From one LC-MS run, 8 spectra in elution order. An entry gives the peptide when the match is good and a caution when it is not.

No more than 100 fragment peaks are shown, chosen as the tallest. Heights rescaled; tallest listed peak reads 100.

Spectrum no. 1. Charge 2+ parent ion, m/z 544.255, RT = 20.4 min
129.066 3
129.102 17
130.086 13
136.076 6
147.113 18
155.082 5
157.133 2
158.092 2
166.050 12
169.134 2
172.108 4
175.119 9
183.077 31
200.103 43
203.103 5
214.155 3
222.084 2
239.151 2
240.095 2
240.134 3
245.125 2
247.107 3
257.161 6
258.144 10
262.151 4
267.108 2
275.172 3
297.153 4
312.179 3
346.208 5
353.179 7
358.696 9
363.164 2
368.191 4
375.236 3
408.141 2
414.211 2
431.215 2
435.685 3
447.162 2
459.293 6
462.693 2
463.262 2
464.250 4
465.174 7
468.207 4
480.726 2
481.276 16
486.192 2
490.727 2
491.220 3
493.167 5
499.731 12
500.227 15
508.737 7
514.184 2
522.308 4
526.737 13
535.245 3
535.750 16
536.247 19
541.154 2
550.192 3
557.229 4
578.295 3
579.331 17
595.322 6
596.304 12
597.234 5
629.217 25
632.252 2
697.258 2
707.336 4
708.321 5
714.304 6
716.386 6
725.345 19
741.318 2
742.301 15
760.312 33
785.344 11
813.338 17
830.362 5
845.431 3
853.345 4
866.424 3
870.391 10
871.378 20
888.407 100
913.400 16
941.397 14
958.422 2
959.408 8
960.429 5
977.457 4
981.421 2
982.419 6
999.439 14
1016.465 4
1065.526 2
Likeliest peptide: AQYEDIAQK with a sodium ion in place of a proton (+21.982 Da) (unlocalised) - 90%
Protein: Keratin, type II cytoskeletal 1 (KRT1, P04264) | Position in protein: 356-364
Interpreted peaks: {"129.102": "y1-H2O", "130.086": "y1-NH3", "136.076": "imm(Y)", "147.113": "y1", "172.108": "a2", "183.077": "b2-NH3", "200.103": "b2", "257.161": "y2-H2O", "258.144": "y2-NH3", "275.172": "y2", "346.208": "y3", "363.164": "b3", "459.293": "y4", "499.731": "y8-H2O++", "500.227": "y8-NH3++", "508.737": "y8++", "535.245": "parent-H2O++", "629.217": "b5", "707.336": "y6-H2O", "708.321": "y6-NH3", "714.304": "a6", "725.345": "y6", "742.301": "b6", "785.344": "a7", "813.338": "b7", "870.391": "y7-H2O", "871.378": "y7-NH3", "888.407": "y7", "913.400": "a8", "941.397": "b8", "999.439": "y8-NH3", "1016.465": "y8"}

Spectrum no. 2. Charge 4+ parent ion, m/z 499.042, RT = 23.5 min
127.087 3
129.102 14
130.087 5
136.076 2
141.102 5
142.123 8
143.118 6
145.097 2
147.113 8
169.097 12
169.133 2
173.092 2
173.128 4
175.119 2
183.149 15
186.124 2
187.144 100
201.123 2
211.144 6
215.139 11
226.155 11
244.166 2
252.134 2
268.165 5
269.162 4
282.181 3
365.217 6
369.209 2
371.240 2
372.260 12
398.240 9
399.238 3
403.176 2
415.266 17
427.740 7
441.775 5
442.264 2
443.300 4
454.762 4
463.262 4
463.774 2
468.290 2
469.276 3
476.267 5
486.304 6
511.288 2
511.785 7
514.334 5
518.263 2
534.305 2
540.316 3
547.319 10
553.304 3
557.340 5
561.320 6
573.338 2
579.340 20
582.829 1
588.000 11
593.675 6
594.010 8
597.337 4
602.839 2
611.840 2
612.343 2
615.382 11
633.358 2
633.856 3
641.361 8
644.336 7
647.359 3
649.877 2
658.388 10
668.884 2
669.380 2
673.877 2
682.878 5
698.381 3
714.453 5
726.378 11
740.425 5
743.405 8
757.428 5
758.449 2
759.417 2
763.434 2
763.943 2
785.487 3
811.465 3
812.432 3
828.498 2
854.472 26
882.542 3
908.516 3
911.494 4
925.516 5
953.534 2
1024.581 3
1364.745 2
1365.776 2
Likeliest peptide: not identified

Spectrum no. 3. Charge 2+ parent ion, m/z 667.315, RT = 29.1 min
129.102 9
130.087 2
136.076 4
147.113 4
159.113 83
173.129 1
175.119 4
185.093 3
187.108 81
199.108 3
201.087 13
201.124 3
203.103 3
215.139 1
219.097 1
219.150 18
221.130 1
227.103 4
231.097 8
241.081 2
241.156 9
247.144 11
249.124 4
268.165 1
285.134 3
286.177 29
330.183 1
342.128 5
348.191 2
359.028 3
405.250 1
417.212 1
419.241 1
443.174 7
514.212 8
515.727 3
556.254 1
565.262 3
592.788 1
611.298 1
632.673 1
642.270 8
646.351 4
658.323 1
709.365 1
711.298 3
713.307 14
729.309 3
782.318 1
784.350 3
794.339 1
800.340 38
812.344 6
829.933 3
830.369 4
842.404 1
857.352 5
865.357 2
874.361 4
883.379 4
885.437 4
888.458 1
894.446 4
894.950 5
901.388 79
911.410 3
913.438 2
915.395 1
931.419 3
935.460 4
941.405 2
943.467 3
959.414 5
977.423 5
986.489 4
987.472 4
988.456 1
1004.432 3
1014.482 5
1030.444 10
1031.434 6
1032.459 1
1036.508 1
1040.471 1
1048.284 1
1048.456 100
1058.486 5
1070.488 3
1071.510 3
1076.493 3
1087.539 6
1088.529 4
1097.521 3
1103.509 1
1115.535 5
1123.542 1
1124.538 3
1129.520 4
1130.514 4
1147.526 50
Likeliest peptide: SVVFTSAQATTEA plus a sodium ion in place of a proton (+21.982 Da), site not determined - 90%
Protein: Carbonic anhydrase 14 (CA14, Q9ULX7) | Position in protein: 325-337
Interpreted peaks: {"159.113": "a2", "185.093": "internal TT-H2O", "187.108": "b2", "203.103": "internal TT", "219.150": "internal VF-CO", "221.130": "internal FT-CO", "241.081": "y2", "247.144": "internal VF", "249.124": "internal FT", "268.165": "b3-H2O", "286.177": "b3", "330.183": "internal VFT-H2O", "342.128": "y3", "348.191": "internal VFT", "443.174": "y4", "514.212": "y5", "642.270": "y6", "713.307": "y7", "800.340": "y8", "883.379": "y9-H2O", "901.388": "y9", "1030.444": "y10-H2O", "1031.434": "y10-NH3", "1048.456": "y10", "1129.520": "y11-H2O", "1147.526": "y11"}

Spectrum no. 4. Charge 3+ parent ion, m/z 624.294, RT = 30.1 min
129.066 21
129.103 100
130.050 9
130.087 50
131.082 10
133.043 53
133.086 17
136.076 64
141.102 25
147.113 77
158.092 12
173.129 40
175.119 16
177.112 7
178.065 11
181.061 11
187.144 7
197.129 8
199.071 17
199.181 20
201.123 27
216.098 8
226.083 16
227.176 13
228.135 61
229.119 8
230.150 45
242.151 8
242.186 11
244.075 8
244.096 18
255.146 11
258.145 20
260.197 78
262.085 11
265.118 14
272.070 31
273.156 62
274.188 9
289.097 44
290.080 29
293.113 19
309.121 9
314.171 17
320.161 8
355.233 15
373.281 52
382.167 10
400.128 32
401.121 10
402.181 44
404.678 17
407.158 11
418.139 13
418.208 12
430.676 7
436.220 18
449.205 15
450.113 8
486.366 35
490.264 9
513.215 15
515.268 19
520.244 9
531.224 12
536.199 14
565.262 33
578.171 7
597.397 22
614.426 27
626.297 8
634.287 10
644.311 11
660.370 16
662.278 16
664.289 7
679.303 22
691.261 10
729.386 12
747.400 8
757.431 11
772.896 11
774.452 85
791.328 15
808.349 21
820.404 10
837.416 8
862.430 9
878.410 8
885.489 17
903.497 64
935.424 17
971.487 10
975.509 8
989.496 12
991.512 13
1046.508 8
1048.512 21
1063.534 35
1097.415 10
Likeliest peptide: [Carbamidomethyl]-SKYENEC[Carbamidomethyl]EC[Carbamidomethyl]QLLLK - 55%; or SK[Carbamidomethyl]YENEC[Carbamidomethyl]EC[Carbamidomethyl]QLLLK - 15%
Interpreted peaks for the leading candidate: {"129.103": "y1-H2O", "130.087": "y1-NH3", "133.043": "imm(C(cam))", "136.076": "imm(Y)", "147.113": "y1", "187.144": "y3++", "199.181": "internal LL-CO", "227.176": "internal LL", "242.151": "internal QL", "242.186": "y2-H2O", "255.146": "b2-H2O", "260.197": "y2", "262.085": "internal EC[Carbamidomethyl]-CO", "265.118": "internal YE-CO", "272.070": "internal EC[Carbamidomethyl]-H2O", "273.156": "b2", "289.097": "internal C[Carbamidomethyl]Q", "290.080": "internal EC[Carbamidomethyl]", "293.113": "internal YE", "355.233": "internal QLL", "373.281": "y3", "400.128": "internal EC[Carbamidomethyl]Q-H2O", "402.181": "internal C[Carbamidomethyl]QL", "404.678": "b6++", "407.158": "internal YEN", "418.139": "internal EC[Carbamidomethyl]Q", "418.208": "b3-H2O", "436.220": "b3", "450.113": "internal C[Carbamidomethyl]EC[Carbamidomethyl]", "486.366": "y4", "515.268": "internal C[Carbamidomethyl]QLL", "531.224": "internal EC[Carbamidomethyl]QL", "536.199": "internal YENE", "565.262": "b4", "578.171": "internal C[Carbamidomethyl]EC[Carbamidomethyl]Q", "597.397": "y5-NH3", "614.426": "y5", "662.278": "b5-NH3", "679.303": "b5", "757.431": "y6-NH3", "774.452": "y6", "791.328": "b6-NH3", "808.349": "b6", "885.489": "y7-H2O", "903.497": "y7", "1046.508": "y8-NH3", "1063.534": "y8", "1097.415": "b8"}

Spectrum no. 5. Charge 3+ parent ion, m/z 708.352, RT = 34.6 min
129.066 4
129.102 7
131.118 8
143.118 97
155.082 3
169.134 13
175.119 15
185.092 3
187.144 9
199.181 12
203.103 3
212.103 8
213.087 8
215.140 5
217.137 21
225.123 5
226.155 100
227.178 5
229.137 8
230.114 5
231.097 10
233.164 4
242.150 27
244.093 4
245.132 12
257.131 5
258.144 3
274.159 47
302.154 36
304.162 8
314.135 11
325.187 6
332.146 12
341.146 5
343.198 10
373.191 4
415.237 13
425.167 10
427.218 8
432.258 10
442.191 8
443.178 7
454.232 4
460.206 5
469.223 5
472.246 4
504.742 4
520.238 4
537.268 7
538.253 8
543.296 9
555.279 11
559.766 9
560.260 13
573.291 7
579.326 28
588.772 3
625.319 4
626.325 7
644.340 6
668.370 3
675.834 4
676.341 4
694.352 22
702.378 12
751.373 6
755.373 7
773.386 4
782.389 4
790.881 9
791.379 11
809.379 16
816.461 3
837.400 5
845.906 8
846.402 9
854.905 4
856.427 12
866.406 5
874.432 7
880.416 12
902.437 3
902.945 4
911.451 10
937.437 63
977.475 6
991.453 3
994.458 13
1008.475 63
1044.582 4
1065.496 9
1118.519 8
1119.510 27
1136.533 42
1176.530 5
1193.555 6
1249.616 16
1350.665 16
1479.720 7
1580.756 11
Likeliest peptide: [Carbamidomethyl]-LMLQTETIQAGADDFKER - 70%
Interpreted peaks: {"129.066": "internal AG", "143.118": "a1", "175.119": "y1", "187.144": "internal TI-CO", "203.103": "internal TE-CO", "212.103": "internal QT-H2O", "213.087": "internal TE-H2O", "215.140": "internal TI", "217.137": "internal ML-CO", "230.114": "internal QT", "231.097": "internal TE", "242.150": "internal LQ", "244.093": "internal GAD", "245.132": "internal ML", "258.144": "internal KE", "274.159": "a2", "302.154": "b2", "304.162": "y2", "314.135": "internal TET-H2O", "325.187": "internal LQT-H2O", "332.146": "internal TET", "343.198": "internal LQT", "373.191": "internal MLQ", "415.237": "b3", "432.258": "y3", "460.206": "internal QTET", "469.223": "y8++", "504.742": "y9++", "520.238": "internal DFKE", "543.296": "b4", "559.766": "y10-H2O++", "560.260": "y10-NH3++", "579.326": "y4", "625.319": "y11++", "644.340": "b5", "675.834": "y12++", "676.341": "y5-H2O", "694.352": "y5", "755.373": "b6-H2O", "773.386": "b6", "790.881": "y14++", "791.379": "y14++ iso1", "809.379": "y6", "845.906": "y15-H2O++", "846.402": "y15-NH3++", "854.905": "y15++", "856.427": "b7-H2O", "874.432": "b7", "880.416": "y7", "902.945": "y16-NH3++", "911.451": "y16++", "937.437": "y8", "991.453": "y9-NH3", "1008.475": "y9", "1118.519": "y10-H2O", "1119.510": "y10-NH3", "1136.533": "y10", "1249.616": "y11", "1350.665": "y12", "1479.720": "y13", "1580.756": "y14"}

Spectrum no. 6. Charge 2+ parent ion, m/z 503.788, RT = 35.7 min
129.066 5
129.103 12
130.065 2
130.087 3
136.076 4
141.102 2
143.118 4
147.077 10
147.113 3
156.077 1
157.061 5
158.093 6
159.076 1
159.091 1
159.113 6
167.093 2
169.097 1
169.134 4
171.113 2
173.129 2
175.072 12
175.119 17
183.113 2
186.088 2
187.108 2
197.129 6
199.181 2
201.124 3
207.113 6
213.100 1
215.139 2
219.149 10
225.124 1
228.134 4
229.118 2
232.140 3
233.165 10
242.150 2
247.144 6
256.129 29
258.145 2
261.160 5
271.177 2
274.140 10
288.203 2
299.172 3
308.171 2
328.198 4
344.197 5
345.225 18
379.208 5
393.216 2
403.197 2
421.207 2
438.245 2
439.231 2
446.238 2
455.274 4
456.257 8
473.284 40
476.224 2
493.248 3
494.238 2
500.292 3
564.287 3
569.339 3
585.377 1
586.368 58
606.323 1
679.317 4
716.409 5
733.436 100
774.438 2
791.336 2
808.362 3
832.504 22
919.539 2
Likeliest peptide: SSVFLQGLR - 99%
Formula: C45H75N13O13 | Calculated monoisotopic mass: 1005.5607 Da | Matched intensity: 78% | Backbone bonds with an ion: 8 of 8 | Protein: Phakinin (BFSP2, Q13515) | Position in protein: 81-89 | Residues whose order the peaks leave open: none
Interpreted peaks: {"143.118": "internal GL-CO", "147.077": "a2", "157.061": "b2-H2O", "158.093": "y1-NH3", "159.113": "internal SV-CO", "169.097": "internal SV-H2O", "171.113": "internal GL", "175.072": "b2", "175.119": "y1", "186.088": "internal QG", "187.108": "internal SV", "219.149": "internal VF-CO", "233.165": "internal FL-CO", "242.150": "internal LQ", "247.144": "internal VF", "256.129": "b3-H2O", "261.160": "internal FL", "271.177": "y2-NH3", "274.140": "b3", "288.203": "y2", "299.172": "internal LQG", "328.198": "y3-NH3", "345.225": "y3", "393.216": "a4", "403.197": "b4-H2O", "421.207": "b4", "446.238": "internal FLQG", "455.274": "y4-H2O", "456.257": "y4-NH3", "473.284": "y4", "569.339": "y5-NH3", "586.368": "y5", "716.409": "y6-NH3", "733.436": "y6", "832.504": "y7", "919.539": "y8"}

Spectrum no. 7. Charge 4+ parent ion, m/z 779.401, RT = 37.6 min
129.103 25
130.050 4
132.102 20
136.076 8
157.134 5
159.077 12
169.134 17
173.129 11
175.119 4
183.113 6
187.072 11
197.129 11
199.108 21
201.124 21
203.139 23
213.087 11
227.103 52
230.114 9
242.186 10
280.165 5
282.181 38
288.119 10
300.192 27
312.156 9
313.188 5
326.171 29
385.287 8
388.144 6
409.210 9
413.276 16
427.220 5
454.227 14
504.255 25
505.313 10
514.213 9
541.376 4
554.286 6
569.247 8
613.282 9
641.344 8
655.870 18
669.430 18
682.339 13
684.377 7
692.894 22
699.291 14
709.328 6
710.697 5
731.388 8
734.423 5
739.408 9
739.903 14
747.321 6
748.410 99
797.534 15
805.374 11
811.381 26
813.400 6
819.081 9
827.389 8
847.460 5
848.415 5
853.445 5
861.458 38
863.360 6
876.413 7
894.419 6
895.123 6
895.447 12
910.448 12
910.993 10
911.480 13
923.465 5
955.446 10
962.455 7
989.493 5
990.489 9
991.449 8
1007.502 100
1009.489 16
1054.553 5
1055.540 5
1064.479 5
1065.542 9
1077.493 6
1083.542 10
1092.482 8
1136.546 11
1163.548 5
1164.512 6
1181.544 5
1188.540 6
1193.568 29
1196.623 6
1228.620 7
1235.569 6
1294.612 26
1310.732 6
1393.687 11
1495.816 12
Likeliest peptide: LSVLKGAKPDVSNGQPEVTGEPVELNTQAL + an aluminium ion in place of three protons (+23.958 Da) (site open) - 40%
Interpreted peaks: {"132.102": "y1", "173.129": "a2", "183.113": "b2-H2O", "201.124": "b2", "203.139": "y2", "282.181": "b3-H2O", "300.192": "b3", "313.188": "y3-H2O", "413.276": "b4", "541.376": "b5", "669.430": "b7", "739.408": "b15-NH3++", "895.123": "b26+++", "1228.620": "b24++"}

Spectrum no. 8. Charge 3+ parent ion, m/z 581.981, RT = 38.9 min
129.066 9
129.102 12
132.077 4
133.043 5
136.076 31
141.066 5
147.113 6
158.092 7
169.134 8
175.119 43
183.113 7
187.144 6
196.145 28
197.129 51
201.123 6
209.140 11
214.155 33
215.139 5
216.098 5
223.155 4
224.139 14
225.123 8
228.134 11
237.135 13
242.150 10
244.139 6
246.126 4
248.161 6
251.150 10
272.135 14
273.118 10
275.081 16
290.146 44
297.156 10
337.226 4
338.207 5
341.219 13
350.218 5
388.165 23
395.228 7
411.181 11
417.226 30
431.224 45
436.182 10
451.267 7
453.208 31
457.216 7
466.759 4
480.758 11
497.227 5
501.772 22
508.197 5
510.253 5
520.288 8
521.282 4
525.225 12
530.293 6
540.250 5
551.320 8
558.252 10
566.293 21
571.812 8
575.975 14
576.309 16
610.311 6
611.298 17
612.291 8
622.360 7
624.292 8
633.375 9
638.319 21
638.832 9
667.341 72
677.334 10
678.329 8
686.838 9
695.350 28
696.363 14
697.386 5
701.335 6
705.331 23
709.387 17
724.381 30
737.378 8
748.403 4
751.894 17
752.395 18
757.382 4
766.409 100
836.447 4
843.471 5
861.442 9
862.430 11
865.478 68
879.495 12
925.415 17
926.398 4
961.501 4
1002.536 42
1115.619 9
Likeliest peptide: QLLNC[Carbamidomethyl]LHVVTLYN[Deamidated]R - 99%
Formula: C77H126N22O22S | Calculated monoisotopic mass: 1742.9138 Da | Matched intensity: 72% | Backbone bonds with an ion: 11 of 13 | Protein: Glycogen phosphorylase, brain form (PYGB, P11216) | Position in protein: 577-590 | Residues whose order the peaks leave open: Q1-L2, N4-C5
Interpreted peaks: {"133.043": "imm(C(cam))", "136.076": "imm(Y)", "158.092": "y1-NH3", "175.119": "y1", "183.113": "internal VT-H2O", "187.144": "internal TL-CO", "197.129": "internal TL-H2O", "201.123": "internal VT", "209.140": "internal HV-CO", "214.155": "a2", "215.139": "internal TL", "223.155": "internal LH-CO", "224.139": "b2-H2O", "225.123": "b2-NH3", "228.134": "internal LN", "237.135": "internal HV", "242.150": "b2", "251.150": "internal LH", "272.135": "y2-H2O", "273.118": "y2-NH3", "275.081": "internal NC[Carbamidomethyl]", "290.146": "y2", "337.226": "b3-H2O", "338.207": "b3-NH3", "341.219": "internal LLN", "350.218": "internal LHV", "388.165": "internal LNC[Carbamidomethyl]", "411.181": "internal C[Carbamidomethyl]LH", "431.224": "b7-H2O++", "436.182": "y3-NH3", "451.267": "b4-H2O", "453.208": "y3", "480.758": "b8-H2O++", "501.772": "y8++", "510.253": "internal C[Carbamidomethyl]LHV", "525.225": "internal NC[Carbamidomethyl]LH", "530.293": "b9-H2O++", "566.293": "y4", "575.975": "parent-H2O+++", "576.309": "parent-NH3+++", "611.298": "b5-H2O", "667.341": "y5", "686.838": "y11-NH3++", "695.350": "y11++", "724.381": "b6-H2O", "748.403": "y6-H2O", "751.894": "y12++", "752.395": "y12++ iso1", "766.409": "y6", "861.442": "b7-H2O", "862.430": "b7-NH3", "865.478": "y7", "961.501": "b8-NH3", "1002.536": "y8", "1115.619": "y9"}

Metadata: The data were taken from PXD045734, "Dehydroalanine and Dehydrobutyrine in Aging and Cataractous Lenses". Organism of origin: Homo sapiens. Recorded for this sample: material: lens fiber cells; extract: urea-insoluble fraction. Digestion protease: trypsin. Fragmentation by HCD; spectra measured on Q Exactive.